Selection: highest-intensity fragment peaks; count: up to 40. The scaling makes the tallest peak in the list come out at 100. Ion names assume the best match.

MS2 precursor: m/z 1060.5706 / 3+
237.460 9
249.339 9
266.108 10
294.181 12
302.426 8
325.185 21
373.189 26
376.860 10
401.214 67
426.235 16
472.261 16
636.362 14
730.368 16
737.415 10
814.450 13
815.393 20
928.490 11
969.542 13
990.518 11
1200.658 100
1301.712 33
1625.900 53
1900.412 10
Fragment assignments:
401.21  y3 +PER
730.37  y6 +TID
990.52  y8 +FI
1200.66  y10 +PL
1301.71  y11 +T
1625.90  y14 +PNL
373.19  b3 +MIQ
472.26  b4 +V
815.39  b7 +VDE
928.49  b8 +I
325.19  internal LPN
426.24  internal TLPN
Leading candidate: MIQVVDEIDSIPTLPNLTPLFITIDPER
Probability: 90%
Calculated monoisotopic mass: 3178.6836 Da; Precursor error: +2.0 ppm; Share of listed intensity explained: 77%; Bond coverage: 10 of 27; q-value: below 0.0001; Observed mass: 3178.690 Da; Order taken from the database: M1-Q3, V5-E7, D9-L14, P15-L17, P19-L20, F21-I22, T23-D25, P26-R28

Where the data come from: Species: Bos taurus. The sample: strain: German Holstein; material: kidney cortex and medulla; medium: total mixed ration, 15% crude protein. Digestion enzyme: trypsin. The measurements were made on Q Exactive HF.